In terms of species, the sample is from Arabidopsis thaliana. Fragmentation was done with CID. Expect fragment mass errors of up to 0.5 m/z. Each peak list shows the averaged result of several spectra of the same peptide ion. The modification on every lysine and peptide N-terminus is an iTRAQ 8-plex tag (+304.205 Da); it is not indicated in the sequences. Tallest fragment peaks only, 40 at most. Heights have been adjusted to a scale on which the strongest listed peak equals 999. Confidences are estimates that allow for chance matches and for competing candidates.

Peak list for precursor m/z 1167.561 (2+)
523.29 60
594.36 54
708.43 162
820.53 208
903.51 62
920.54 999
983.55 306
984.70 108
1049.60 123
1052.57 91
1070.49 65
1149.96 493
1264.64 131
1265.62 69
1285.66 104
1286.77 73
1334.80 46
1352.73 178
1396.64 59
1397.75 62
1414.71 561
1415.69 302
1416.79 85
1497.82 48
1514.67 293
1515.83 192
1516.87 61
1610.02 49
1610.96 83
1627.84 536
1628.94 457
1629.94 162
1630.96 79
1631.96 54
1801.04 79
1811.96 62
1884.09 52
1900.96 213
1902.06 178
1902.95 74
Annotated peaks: 523.29 [y4], 594.36 [y5], 820.53 [b5], 903.51 [y8-NH3], 920.54 [y8], 983.55 [b6], 984.70 [b6 M+1], 1049.60 [y9], 1052.57 [b7-H2O], 1070.49 [b7], 1264.64 [y11], 1265.62 [y11 M+1], 1285.66 [b9], 1286.77 [b9 M+1], 1334.80 [y12-NH3], 1396.64 [b10-H2O], 1397.75 [b10-NH3], 1414.71 [b10], 1415.69 [b10 M+1], 1497.82 [y13-NH3], 1514.67 [y13], 1515.83 [y13 M+1], 1627.84 [y14], 1628.94 [y14 M+1], 1811.96 [b14], 1900.96 [y17], 1902.06 [y17 M+1]
Call: ETGDIYSTNEPQTAFNSR
Match confidence: 0.99
Modifications: only the fixed ones; Elemental formula: C92[13C]7H152N27[15N]O37